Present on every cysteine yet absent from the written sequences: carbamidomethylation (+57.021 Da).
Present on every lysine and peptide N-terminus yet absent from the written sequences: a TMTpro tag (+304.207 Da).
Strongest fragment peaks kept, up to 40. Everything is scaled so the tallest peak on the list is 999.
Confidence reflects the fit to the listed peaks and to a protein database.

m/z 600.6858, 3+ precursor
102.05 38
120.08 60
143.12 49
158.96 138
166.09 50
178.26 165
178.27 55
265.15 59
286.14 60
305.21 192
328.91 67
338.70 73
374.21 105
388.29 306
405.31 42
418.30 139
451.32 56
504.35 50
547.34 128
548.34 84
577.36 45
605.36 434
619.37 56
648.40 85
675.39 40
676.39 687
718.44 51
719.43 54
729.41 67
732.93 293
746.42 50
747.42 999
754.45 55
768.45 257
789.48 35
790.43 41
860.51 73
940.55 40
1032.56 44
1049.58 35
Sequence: IEEALGDKAVF (confidence 0.99)
Mods: only the fixed ones | Molecular formula: C70[13C]14H136N14[15N]4O24 | Precursor error: +1.7 ppm | Measured neutral mass: 1799.036 Da | Order not fixed by the main ion series: G6-D7
Fragment annotation:
- 102.05: Imm-E
- 120.08: Imm-F
- 166.09: y1
- 265.15: y2
- 286.14: internal LGD
- 305.21: tag ion
- 418.30: b1
- 504.35: internal KA
- 547.34: b2
- 548.34: internal DK
- 605.36: internal GDK
- 619.37: internal DKA
- 676.39: b3
- 718.44: internal LGDK
- 729.41: b4-H2O
- 732.93: b8^2
- 747.42: b4
- 768.45: b9^2
- 860.51: b5
- 940.55: y6
- 1032.56: b7

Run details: Organism(s): Mus musculus. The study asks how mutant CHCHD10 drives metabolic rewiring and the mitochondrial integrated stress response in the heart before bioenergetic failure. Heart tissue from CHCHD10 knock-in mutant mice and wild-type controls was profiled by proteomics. The sample: material: heart. enzyme=trypsin. The fragmentation method was HCD, and the measurements were made on Orbitrap Fusion Lumos.